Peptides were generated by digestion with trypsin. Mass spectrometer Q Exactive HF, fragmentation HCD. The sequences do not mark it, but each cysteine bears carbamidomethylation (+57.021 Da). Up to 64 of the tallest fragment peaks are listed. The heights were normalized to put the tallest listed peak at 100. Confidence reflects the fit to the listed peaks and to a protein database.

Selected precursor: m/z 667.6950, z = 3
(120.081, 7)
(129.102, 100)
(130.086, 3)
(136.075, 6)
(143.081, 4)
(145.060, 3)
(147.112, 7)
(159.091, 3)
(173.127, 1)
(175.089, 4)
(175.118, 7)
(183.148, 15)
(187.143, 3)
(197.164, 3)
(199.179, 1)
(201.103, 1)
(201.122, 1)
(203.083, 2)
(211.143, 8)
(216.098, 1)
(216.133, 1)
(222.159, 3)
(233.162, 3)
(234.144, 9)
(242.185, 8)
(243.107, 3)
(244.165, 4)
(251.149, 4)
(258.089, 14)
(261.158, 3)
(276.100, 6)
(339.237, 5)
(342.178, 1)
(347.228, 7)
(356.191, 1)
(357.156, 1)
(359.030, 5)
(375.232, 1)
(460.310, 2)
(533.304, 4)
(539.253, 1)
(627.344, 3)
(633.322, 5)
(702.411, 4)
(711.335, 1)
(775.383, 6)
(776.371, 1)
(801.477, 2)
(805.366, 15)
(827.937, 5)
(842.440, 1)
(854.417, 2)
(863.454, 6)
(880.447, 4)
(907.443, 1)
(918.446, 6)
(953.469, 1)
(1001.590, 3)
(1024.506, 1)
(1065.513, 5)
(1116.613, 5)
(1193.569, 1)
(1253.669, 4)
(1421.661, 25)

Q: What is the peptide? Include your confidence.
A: LKPIKPMQFLGDEETVR
ID confidence: 99%

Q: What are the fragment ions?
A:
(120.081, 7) Imm-F
(129.102, 100) unassigned
(130.086, 3) unassigned
(136.075, 6) unassigned
(143.081, 4) unassigned
(145.060, 3) unassigned
(147.112, 7) unassigned
(159.091, 3) unassigned
(173.127, 1) unassigned
(175.089, 4) unassigned
(175.118, 7) y(1)
(183.148, 15) unassigned
(187.143, 3) unassigned
(197.164, 3) unassigned
(199.179, 1) unassigned
(201.103, 1) unassigned
(201.122, 1) unassigned
(203.083, 2) unassigned
(211.143, 8) unassigned
(216.098, 1) unassigned
(216.133, 1) unassigned
(222.159, 3) unassigned
(233.162, 3) unassigned
(234.144, 9) unassigned
(242.185, 8) b(2)
(243.107, 3) unassigned
(244.165, 4) unassigned
(251.149, 4) unassigned
(258.089, 14) unassigned
(261.158, 3) unassigned
(276.100, 6) unassigned
(339.237, 5) b(3)
(342.178, 1) unassigned
(347.228, 7) unassigned
(356.191, 1) unassigned
(357.156, 1) internal-PMQ
(359.030, 5) unassigned
(375.232, 1) y(3)
(460.310, 2) unassigned
(533.304, 4) unassigned
(539.253, 1) unassigned
(627.344, 3) unassigned
(633.322, 5) y(5)
(702.411, 4) unassigned
(711.335, 1) y(12)++
(775.383, 6) y(13)++
(776.371, 1) unassigned
(801.477, 2) unassigned
(805.366, 15) y(7)
(827.937, 5) unassigned
(842.440, 1) unassigned
(854.417, 2) unassigned
(863.454, 6) unassigned
(880.447, 4) y(15)++
(907.443, 1) unassigned
(918.446, 6) y(8)
(953.469, 1) unassigned
(1001.590, 3) unassigned
(1024.506, 1) unassigned
(1065.513, 5) y(9)
(1116.613, 5) unassigned
(1193.569, 1) y(10)
(1253.669, 4) unassigned
(1421.661, 25) y(12)

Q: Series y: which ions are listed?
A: y1, y3, y5, y7, y8, y9, y10, y12, y13 and y15.

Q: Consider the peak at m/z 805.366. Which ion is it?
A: At m/z 805.366 the ion is y(7), which denotes the last 7 residues (GDEETVR), charge 1+.

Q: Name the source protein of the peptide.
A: Phosphoglycerate mutase 1 (Pgam1, Q9DBJ1), residues 224 to 240.

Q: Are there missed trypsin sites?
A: The peptide contains none.